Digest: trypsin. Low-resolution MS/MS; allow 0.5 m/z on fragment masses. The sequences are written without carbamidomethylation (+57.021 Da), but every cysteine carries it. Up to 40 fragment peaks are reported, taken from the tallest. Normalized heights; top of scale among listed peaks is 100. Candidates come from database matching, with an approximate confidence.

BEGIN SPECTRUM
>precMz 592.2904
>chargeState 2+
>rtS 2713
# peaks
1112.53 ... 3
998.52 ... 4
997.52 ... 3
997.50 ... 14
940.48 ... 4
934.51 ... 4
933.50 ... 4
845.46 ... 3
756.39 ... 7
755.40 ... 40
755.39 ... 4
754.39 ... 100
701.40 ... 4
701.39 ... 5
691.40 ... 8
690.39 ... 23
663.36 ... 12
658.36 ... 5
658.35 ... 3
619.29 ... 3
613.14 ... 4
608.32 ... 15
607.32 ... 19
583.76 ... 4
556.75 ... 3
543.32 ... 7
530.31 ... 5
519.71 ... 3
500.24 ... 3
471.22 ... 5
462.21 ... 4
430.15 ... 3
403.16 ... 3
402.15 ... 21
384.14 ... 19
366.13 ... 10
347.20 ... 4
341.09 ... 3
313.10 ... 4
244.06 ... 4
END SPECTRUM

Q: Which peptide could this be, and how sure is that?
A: ADGWFM(+15.99)ISIK
Assignment confidence: almost certain

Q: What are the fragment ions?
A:
y6 754.39
a4 402.15
y5 607.32
y8 997.50
y6 isotope 755.39
y3 347.20
b3 244.06
y7 940.48
b4 430.15
y9++ 556.75
y9 1112.53

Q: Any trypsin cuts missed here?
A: Missed sites: 0.

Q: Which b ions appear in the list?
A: b3 and b4.

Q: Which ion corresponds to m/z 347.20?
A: m/z 347.20 is due to y3, that is, the last 3 residues (SIK), charge 1+.